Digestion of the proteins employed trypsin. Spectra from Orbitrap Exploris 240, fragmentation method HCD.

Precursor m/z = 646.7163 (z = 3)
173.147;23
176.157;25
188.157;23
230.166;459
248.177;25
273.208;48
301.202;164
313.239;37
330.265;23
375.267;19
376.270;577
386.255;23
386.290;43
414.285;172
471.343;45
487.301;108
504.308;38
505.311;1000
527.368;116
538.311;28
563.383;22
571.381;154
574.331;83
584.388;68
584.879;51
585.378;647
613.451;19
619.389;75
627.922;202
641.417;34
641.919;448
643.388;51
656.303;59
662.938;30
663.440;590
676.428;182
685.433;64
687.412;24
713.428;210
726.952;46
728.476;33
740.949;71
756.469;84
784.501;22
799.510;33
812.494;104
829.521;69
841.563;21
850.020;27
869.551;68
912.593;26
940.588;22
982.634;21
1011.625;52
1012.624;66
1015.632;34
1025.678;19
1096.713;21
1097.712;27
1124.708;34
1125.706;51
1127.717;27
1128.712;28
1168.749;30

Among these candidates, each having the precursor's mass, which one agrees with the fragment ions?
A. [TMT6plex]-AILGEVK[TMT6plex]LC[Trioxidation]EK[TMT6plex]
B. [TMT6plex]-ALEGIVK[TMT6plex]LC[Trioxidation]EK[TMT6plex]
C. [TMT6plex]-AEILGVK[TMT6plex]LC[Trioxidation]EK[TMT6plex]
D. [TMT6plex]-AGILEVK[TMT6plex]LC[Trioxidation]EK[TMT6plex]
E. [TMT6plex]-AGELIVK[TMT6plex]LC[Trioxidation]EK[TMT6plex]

A, sequence [TMT6plex]-AILGEVK[TMT6plex]LC[Trioxidation]EK[TMT6plex]. Counting the matched b and y ions gives 11 for A, 9 for B, 8 for C, 9 for D and 8 for E.

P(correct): 0.90
Marked peaks: 230.166 -> intact tag | 273.208 -> a1 | 301.202 -> b1 | 376.270 -> y1 | 386.290 -> a2 | 414.285 -> b2 | 471.343 -> internal K[TMT6plex]L | 487.301 -> y2-H2O | 505.311 -> y2 | 527.368 -> b3 | 584.388 -> b4 | 585.378 -> b7^2 | 641.919 -> b8^2 | 643.388 -> internal GEVK[TMT6plex] | 656.303 -> y3 | 685.433 -> a5 | 713.428 -> b5 | 784.501 -> a6 | 812.494 -> b6